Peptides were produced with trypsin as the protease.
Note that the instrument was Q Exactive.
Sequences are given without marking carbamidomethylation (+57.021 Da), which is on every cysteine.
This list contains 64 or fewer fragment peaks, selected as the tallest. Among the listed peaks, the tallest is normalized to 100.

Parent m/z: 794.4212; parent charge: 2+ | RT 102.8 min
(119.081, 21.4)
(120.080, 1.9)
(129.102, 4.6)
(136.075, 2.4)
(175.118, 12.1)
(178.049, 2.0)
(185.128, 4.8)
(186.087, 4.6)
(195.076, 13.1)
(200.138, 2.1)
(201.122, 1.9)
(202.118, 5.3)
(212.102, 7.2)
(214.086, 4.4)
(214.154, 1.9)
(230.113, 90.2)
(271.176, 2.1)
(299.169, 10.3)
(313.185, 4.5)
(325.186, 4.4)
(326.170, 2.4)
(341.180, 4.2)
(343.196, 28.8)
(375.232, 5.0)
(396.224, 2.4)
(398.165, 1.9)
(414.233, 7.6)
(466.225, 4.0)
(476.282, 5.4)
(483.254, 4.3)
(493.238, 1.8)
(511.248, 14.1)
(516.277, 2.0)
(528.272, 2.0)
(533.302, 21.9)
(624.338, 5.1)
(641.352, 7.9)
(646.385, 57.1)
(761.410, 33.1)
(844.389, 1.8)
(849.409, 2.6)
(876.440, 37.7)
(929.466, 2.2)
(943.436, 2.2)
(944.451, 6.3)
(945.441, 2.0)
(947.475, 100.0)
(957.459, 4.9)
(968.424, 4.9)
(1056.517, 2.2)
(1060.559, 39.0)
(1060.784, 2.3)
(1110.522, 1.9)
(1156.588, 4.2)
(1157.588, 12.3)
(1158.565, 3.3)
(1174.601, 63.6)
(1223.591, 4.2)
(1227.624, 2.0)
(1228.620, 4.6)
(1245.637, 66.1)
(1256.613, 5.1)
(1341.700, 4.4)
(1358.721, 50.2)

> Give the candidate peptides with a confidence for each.
TQLANLADDIGTSIR
P(correct): 0.99

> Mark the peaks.
175.12: y(1); 185.13: int. LA; 186.09: int. AN; 201.12: int. SI; 202.12: a(2); 212.10: b(2)-H2O; 230.11: b(2); 271.18: y(2)-NH3; 299.17: int. LAN; 313.19: int. QLA; 325.19: b(3)-H2O; 326.17: b(3)-NH3; 343.20: b(3); 375.23: y(3); 396.22: b(4)-H2O; 414.23: b(4); 476.28: y(4); 511.25: b(5)-NH3; 516.28: y(5)-NH3; 528.27: b(5); 533.30: y(5); 624.34: b(6)-NH3; 646.39: y(6); 761.41: y(7); 876.44: y(8); 929.47: y(9)-H2O; 947.48: y(9); 1060.56: y(10); 1156.59: y(11)-H2O; 1174.60: y(11); 1227.62: y(12)-H2O; 1228.62: y(12)-NH3; 1245.64: y(12); 1341.70: y(13)-NH3; 1358.72: y(13)

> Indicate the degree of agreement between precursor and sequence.
Calculated m/z: 794.4205; error: +0.9 ppm.